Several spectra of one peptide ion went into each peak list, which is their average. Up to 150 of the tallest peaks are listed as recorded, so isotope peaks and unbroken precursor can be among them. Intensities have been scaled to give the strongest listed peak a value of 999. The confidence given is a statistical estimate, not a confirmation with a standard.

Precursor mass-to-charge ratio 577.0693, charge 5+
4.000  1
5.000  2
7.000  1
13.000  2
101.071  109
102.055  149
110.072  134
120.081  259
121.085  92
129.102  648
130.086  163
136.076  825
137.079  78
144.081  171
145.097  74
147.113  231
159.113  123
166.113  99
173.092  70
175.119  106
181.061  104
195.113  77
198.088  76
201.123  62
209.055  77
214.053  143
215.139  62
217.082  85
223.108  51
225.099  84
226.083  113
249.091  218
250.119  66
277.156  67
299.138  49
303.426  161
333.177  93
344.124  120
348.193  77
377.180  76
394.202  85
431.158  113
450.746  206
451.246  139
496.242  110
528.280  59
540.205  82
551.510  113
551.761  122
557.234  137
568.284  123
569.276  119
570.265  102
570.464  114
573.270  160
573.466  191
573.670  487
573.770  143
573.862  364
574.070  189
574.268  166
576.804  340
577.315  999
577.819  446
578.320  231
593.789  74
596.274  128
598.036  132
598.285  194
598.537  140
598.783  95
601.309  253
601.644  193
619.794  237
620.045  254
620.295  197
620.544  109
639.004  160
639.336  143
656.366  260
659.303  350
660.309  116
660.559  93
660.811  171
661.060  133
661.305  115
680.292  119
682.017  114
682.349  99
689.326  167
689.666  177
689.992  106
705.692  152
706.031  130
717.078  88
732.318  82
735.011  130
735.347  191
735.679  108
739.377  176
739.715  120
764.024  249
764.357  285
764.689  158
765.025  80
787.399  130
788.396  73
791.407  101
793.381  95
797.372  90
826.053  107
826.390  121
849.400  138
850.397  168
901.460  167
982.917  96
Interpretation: QNYSVSHNGRWDYGTSELKYYGEK
Match confidence: 0.90
Alternative assignments: none
Mods: none; Matched intensity: 41%; Bonds covered: 10 of 23
Peak annotations: 136.076 [Y immonium], 129.102 [y1-H2O], 573.670 [p-NH3⁵⁺], 573.862 [p-NH3⁵⁺ iso1], 659.303 [y5], 764.357 [y19³⁺ iso1], 764.024 [y19³⁺], 147.113 [y1], 450.746 [y7²⁺], 735.347 [y18³⁺ iso1], 573.466 [p-H2O⁵⁺], 574.070 [p-NH3⁵⁺ iso2], 689.666 [y17³⁺ iso1], 850.397 [b21³⁺], 689.326 [y17³⁺], 574.268 [b5-H2O], 130.086 [y1-NH3], 764.689 [y19³⁺ iso2], 102.055 [E immonium], 451.246 [y7²⁺ iso1], 110.072 [H immonium], 735.011 [y18³⁺], 787.399 [y6], 826.390 [y21³⁺ iso1], 660.309 [y5 iso1], 226.083 [b2-NH3], 496.242 [y4], 101.071 [a1], 735.679 [y18³⁺ iso2], 826.053 [y21³⁺], 689.992 [y17³⁺ iso2], 982.917 [b17-NH3²⁺], 333.177 [y3], 394.202 [y6²⁺], 225.099 [b2-H2O], 765.025 [y19³⁺ iso3], 137.079 [Y immonium iso1], 788.396 [y6 iso1]

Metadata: The analysed material came from Escherichia coli. Acquired with HCD fragmentation.